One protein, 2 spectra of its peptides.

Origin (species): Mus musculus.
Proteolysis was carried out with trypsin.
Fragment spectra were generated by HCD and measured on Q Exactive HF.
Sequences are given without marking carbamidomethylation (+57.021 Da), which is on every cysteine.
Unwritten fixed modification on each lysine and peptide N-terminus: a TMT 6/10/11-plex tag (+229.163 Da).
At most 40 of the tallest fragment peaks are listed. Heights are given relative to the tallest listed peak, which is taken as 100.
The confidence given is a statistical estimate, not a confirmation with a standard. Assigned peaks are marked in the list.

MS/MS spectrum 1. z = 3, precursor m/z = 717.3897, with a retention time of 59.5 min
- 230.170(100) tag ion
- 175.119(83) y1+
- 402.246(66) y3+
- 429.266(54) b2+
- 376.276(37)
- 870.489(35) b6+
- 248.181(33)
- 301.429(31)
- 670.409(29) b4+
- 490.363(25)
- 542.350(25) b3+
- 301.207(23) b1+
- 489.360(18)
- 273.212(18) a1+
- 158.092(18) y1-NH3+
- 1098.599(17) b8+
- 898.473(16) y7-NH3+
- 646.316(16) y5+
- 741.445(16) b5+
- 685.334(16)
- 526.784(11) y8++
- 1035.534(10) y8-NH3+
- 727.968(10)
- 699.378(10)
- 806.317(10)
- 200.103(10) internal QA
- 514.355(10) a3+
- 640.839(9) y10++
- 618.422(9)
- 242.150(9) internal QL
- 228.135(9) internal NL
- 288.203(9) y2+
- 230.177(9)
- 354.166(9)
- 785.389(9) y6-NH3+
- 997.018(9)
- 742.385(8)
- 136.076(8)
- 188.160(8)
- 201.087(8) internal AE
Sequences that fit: {"AQLQAEVEHLREDNLR": 0.99}

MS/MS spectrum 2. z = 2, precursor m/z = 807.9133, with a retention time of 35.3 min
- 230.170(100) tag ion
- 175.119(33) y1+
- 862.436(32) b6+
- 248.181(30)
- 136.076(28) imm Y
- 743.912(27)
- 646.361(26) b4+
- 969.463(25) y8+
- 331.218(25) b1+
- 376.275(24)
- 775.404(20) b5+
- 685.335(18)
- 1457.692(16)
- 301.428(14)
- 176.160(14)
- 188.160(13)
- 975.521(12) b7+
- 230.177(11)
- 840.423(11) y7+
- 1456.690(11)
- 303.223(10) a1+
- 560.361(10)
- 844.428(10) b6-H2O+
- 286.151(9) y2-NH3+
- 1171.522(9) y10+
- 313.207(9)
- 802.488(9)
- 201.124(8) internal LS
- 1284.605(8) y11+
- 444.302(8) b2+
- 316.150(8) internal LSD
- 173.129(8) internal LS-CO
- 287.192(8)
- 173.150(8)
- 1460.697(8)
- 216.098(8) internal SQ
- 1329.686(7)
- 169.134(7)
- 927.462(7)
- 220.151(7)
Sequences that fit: {"TLSDESIYSSQR": 0.99}

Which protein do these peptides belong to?
Signal-induced proliferation-associated 1-like protein 1 (Sipa1l1, Q8C0T5).